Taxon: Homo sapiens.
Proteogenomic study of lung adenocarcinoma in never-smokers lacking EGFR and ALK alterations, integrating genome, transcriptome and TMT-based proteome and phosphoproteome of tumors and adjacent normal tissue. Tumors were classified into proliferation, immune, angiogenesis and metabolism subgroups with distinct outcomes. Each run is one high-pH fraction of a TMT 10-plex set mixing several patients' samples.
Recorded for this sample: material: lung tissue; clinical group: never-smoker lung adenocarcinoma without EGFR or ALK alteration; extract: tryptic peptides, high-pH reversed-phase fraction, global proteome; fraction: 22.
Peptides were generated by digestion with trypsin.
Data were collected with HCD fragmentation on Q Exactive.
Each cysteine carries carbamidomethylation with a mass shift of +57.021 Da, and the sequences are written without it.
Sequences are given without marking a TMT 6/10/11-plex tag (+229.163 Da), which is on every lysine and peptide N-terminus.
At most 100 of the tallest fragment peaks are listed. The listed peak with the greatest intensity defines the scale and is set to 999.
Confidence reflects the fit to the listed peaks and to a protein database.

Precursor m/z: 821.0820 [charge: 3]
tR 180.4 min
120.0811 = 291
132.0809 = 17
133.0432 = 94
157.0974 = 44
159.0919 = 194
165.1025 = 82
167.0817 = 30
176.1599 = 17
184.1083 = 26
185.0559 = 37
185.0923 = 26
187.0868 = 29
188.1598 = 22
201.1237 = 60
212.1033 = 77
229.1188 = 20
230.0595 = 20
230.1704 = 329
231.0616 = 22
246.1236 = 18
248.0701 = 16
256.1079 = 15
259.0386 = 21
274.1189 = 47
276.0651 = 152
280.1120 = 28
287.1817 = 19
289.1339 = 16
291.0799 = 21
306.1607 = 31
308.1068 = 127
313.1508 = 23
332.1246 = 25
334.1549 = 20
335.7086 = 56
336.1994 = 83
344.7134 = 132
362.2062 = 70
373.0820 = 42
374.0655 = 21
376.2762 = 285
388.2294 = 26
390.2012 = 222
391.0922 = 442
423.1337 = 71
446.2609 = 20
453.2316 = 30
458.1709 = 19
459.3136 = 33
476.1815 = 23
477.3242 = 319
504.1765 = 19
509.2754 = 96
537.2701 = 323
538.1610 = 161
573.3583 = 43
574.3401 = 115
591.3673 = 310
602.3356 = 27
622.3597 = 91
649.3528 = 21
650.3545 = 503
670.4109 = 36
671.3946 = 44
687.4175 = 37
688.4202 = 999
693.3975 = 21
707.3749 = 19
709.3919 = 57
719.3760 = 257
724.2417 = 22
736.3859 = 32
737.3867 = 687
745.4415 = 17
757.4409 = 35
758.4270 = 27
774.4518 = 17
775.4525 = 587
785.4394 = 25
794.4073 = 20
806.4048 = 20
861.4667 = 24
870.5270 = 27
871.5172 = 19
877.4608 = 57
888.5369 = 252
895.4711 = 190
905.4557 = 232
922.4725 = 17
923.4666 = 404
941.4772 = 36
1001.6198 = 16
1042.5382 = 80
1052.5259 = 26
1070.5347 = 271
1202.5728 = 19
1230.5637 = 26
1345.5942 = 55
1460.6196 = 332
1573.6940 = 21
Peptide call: CFLSWFCDDILSPNTK, probability 99%
Mods: only the fixed ones; Chemical formula: C106[13C]8H171N23[15N]2O31S2; Precursor mass error: +0.7 ppm; Matched intensity: 92%; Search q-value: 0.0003; Species: Homo sapiens; Neutral mass: 2460.224 Da; Residues whose order the peaks leave open: none
Identified fragments: Imm-F (120.08) | Imm-C(cam) (133.04) | int SP-CO (157.10) | Imm-W (159.09) | int SP-H2O (167.08) | int PN-CO (184.11) | int SP (185.09) | int LS (201.12) | int PN (212.10) | int DI (229.12) | tag ion (230.17) | int DD (231.06) | int SW-CO (246.12) | int CD-CO (248.07) | int SW-H2O (256.11) | int SW (274.12) | int CD (276.07) | int FC-CO (280.11) | y3-H2O++ (287.18) | int WF-CO (306.16) | int FC (308.11) | int PNT (313.15) | int WF (334.15) | y4-H2O++ (335.71) | y4-NH3++ (336.20) | y4++ (344.71) | a1 (362.21) | y1 (376.28) | y5++ (388.23) | b1 (390.20) | int CDD (391.09) | int FCD (423.13) | y2-H2O (459.31) | y2 (477.32) | int CDDI (504.18) | a2 (509.28) | b2 (537.27) | int FCDD (538.16) | y3-H2O (573.36) | y3-NH3 (574.34) | y3 (591.37) | a3 (622.36) | b3 (650.35) | y4-H2O (670.41) | y4-NH3 (671.39) | y4 (688.42) | a4 (709.39) | b4-H2O (719.38) | b4 (737.39) | y5-H2O (757.44) | y5-NH3 (758.43) | y5 (775.45) | y6-H2O (870.53) | y6-NH3 (871.52) | y6 (888.54) | a5 (895.47) | b5-H2O (905.46) | b5 (923.47) | y7 (1001.62) | a6 (1042.54) | b6-H2O (1052.53) | b6 (1070.53) | a7 (1202.57) | b7 (1230.56) | b8 (1345.59) | b9 (1460.62) | b10 (1573.69)